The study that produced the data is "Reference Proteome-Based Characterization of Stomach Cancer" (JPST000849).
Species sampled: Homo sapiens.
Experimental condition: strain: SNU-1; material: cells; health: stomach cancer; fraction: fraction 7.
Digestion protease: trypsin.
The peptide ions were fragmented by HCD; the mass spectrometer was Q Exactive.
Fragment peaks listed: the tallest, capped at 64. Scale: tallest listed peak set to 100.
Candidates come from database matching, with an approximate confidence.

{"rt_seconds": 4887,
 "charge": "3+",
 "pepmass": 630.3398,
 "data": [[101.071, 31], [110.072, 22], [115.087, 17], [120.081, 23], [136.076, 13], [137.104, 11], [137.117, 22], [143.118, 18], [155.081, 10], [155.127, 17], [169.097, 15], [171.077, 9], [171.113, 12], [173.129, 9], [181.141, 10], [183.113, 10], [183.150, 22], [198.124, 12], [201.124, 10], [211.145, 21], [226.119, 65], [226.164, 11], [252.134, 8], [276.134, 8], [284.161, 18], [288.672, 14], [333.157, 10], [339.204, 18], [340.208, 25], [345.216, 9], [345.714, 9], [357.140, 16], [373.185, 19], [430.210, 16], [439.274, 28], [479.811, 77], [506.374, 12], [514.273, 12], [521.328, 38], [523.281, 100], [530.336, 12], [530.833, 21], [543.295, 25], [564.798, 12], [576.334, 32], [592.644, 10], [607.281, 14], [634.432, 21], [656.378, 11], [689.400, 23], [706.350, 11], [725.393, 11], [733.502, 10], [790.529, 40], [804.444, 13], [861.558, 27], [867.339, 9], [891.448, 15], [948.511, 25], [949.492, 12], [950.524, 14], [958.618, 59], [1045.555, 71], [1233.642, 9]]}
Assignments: 155.127 is y1, 226.164 is y2, 340.208 is y3, 439.274 is y4, 576.334 is y5, 288.672 is y5++, 345.216 is y6++, 804.444 is y7, 948.511 is y9, 1045.555 is y10, 523.281 is y10++, 1233.642 is y12, 592.644 is y17+++, 211.145 is b2, 339.204 is b3, 543.295 is b5, 656.378 is b6, 137.117 is y1-H2O, 514.273 is y10-H2O++, 564.798 is y11-H2O++, 725.393 is b7-H2O, 183.150 is a2, 333.157 is internal-QFG, 357.140 is internal-PGSD, 373.185 is internal-PQF, 430.210 is internal-PQFG, 607.281 is internal-PGSDLH, 101.071 is Q immonium, 110.072 is H immonium, 120.081 is F immonium
Peptide: LPQFGISTPGSDLHVNAK[Label:13C(6)15N(2)]
Reliability: 99%
Modifications: a heavy SILAC label on K18 | Elemental formula: C78[13C]6H133N21[15N]2O26 | Calculated mass: 1887.9934 Da | Bonds covered: 14 of 17 | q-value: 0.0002 | Protein: Neuroblast differentiation-associated protein AHNAK (AHNAK, Q09666) | Protein positions: 5408-5425 | Taxon: Homo sapiens | Residues whose order the peaks leave open: F4-G5, S7-T8, G10-S11